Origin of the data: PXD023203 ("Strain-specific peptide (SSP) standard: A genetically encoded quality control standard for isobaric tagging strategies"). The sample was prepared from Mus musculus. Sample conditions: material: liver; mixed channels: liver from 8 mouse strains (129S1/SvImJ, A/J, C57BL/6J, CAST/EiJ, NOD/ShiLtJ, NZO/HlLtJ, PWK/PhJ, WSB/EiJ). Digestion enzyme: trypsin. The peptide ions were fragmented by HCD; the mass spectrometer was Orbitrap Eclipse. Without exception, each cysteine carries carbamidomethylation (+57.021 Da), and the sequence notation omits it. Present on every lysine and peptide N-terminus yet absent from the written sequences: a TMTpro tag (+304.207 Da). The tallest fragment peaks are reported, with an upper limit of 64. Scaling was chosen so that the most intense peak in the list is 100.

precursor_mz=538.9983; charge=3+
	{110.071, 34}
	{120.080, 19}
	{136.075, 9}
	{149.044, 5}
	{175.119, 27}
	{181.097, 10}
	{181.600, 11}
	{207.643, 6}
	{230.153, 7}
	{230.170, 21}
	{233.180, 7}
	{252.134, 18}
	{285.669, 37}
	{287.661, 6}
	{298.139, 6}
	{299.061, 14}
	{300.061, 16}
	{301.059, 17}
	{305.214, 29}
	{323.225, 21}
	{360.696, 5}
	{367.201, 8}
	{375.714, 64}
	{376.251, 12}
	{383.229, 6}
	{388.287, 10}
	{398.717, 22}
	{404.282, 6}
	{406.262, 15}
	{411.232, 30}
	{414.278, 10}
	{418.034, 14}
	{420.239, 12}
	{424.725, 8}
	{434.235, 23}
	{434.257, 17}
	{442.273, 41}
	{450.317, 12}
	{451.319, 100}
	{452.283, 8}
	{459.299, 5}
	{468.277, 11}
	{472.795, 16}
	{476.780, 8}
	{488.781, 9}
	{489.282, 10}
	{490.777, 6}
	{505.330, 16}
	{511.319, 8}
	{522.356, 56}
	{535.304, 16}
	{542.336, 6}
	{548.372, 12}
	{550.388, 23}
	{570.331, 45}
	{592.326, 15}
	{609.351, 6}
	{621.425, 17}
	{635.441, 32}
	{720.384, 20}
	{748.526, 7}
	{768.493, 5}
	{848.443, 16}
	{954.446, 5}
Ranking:
1. HQPT[Formyl]AIIAK 0.90
Mods: formylation on T4 | Theoretical neutral mass: 1613.9750 Da | Explained intensity: 42% | Backbone bonds with an ion: 7 of 8 | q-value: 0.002 | Source protein: Transketolase (Tkt, P40142) | Position in protein: 233-241 | Precursor neutral mass: 1613.973 Da | Order not fixed by the main ion series: P3-T4
Assignments: 451.319 = y1; 522.356 = y2; 635.441 = y3; 748.526 = y4; 442.273 = b1; 570.331 = b2; 285.669 = b2 2+; 398.717 = b4 2+; 434.235 = b5 2+; 490.777 = b6 2+; 505.330 = y2-NH3; 414.278 = a1; 542.336 = a2; 298.139 = internal PT[Formyl]A; 110.071 = imm H; 305.214 = whole tag